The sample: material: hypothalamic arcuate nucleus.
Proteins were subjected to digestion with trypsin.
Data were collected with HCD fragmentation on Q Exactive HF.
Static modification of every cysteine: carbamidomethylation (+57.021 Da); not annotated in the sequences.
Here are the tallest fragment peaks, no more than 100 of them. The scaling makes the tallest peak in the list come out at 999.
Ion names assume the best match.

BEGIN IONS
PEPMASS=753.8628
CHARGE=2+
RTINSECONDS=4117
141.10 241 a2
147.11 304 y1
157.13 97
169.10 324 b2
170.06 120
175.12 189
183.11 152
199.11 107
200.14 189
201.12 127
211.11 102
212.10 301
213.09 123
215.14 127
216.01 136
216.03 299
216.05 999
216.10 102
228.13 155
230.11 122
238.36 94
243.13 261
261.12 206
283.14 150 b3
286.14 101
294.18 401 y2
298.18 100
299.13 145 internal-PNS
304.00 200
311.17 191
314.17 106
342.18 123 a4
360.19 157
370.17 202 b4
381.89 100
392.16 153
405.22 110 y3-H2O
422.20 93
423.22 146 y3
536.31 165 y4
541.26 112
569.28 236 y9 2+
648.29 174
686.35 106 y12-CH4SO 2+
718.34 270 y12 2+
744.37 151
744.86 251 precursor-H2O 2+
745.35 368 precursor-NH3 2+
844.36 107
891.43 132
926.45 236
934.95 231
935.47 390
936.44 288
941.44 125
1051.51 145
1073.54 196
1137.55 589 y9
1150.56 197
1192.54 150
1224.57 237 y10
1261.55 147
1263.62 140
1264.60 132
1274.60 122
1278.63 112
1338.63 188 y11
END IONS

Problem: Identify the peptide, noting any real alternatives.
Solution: APNSPDM[+15.9949]LEIEFK
Probability correct: 99%

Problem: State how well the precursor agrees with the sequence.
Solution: Calculated m/z 753.8609 implies an error of +2.6 ppm.

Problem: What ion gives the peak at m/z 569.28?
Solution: The ion y9 2+ gives the peak at m/z 569.28; it corresponds to the last 9 residues (PDMLEIEFK), charge 2+.